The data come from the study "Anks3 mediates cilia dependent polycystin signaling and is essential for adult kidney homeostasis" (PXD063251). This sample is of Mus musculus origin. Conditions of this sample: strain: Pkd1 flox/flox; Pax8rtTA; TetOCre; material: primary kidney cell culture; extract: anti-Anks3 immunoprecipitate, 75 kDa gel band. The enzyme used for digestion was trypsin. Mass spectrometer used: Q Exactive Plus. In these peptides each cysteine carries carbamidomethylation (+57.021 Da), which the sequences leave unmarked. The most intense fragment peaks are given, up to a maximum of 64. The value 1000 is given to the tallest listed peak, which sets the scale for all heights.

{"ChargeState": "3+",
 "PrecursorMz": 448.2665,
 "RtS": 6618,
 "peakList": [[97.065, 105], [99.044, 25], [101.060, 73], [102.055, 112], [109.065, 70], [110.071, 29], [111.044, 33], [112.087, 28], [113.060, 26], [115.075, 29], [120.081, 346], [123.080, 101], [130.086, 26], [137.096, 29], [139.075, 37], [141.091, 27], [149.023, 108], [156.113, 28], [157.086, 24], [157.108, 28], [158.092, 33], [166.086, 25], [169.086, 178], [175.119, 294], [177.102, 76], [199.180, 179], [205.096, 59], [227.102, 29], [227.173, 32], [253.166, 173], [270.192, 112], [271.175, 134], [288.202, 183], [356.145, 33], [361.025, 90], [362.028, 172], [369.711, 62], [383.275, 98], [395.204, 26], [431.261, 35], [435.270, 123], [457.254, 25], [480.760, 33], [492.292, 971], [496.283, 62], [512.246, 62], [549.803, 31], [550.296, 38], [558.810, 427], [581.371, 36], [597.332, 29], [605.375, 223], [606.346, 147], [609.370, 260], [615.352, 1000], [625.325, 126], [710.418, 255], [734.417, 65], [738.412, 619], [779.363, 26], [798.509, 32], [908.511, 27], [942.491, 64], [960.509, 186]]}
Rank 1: ILRPEELGFLR
Confidence in the match: 99%
Modifications: none; Elemental formula: C62H103N17O16; Error: +0.6 ppm; Backbone bonds with an ion: 9 of 10; From protein: ATP-dependent RNA helicase DDX18 (Ddx18, Q8K363); Position in protein: 519-529; Protein's organism: Mus musculus; Precursor neutral mass: 1341.778 Da; Stretches of unproven order: P4-E5
Annotation: 175.119: y1, 288.202: y2, 435.270: y3, 492.292: y4, 605.375: y5, 734.417: y6, 960.509: y8, 480.760: y8(2+), 558.810: y9(2+), 615.352: y10(2+), 227.173: b2, 383.275: b3, 609.370: b5, 738.412: b6, 369.711: b6(2+), 908.511: b8, 157.108: y1-H2O, 158.092: y1-NH3, 270.192: y2-H2O, 271.175: y2-NH3, 549.803: y9-H2O(2+), 550.296: y9-NH3(2+), 606.346: y10-H2O(2+), 199.180: a2, 581.371: a5, 710.418: a6, 177.102: int GF-CO, 205.096: int GF, 227.102: int PE, 356.145: int PEE, 431.261: int LGFL, 496.283: int LRPE, 512.246: int RPEE, 102.055: immonium E, 112.087: immonium R-NH3, 120.081: immonium F